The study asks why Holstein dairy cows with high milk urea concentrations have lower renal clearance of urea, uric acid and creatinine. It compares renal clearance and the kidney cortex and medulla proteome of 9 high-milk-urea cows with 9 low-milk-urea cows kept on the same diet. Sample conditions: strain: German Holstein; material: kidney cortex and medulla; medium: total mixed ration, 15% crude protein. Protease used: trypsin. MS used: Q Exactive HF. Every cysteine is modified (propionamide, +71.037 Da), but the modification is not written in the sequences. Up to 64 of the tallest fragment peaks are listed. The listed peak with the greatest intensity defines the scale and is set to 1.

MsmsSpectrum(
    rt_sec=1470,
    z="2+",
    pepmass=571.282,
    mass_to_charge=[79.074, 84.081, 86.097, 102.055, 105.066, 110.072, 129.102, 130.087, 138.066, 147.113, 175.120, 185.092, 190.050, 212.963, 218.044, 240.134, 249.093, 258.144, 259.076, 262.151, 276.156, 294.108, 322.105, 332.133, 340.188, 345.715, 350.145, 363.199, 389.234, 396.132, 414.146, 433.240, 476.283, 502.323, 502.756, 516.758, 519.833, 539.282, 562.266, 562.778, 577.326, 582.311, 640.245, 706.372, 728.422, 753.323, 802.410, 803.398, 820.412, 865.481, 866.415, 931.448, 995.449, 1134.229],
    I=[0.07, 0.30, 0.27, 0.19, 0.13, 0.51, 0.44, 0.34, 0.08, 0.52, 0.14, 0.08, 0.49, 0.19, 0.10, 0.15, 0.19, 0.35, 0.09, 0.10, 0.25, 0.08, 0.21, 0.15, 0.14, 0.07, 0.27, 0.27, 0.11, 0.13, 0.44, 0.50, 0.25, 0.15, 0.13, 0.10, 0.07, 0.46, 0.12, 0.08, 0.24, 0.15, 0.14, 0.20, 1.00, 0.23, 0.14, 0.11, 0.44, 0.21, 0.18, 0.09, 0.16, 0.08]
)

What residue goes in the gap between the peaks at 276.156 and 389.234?
Here the gap is 113.078, a match for leucine or isoleucine (L/I) with its residue mass of 113.084.

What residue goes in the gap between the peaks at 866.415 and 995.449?
The distance between the peaks is 129.034, which fits the residue mass of glutamate (E), 129.043.

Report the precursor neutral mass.
From (m/z − 1.00728) × 2 we get 1140.549 Da.

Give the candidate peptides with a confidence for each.
M(+15.99)EHPELLEK - 0.99

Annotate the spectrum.
y6	728.42
y1	147.11
immonium H	110.07
y7^2	433.24
p-64^2	539.28
b3	414.15
y1-18	129.10
y2-18	258.14
y1-17	130.09
immonium K-17	84.08
immonium L/I	86.10
b3-64	350.15
y2	276.16
b6	753.32
y7	865.48
a2	249.09
immonium E	102.06
b7	866.42
b8	995.45
y4	502.32
internal PELLE	582.31
b7-64	802.41
internal PEL	340.19
b5	640.25
b3-18	396.13
p-18^2	562.27
y3	389.23
b8-64	931.45
b2-18	259.08
p-17^2	562.78

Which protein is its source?
Glutathione S-transferase kappa (GSTK1, A0AAA9TW47), residues 108 to 116.

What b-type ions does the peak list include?
b3, b5, b6, b7 and b8.

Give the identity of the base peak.
m/z 728.422 represents y6, namely the last 6 residues (PELLEK), charge 1+.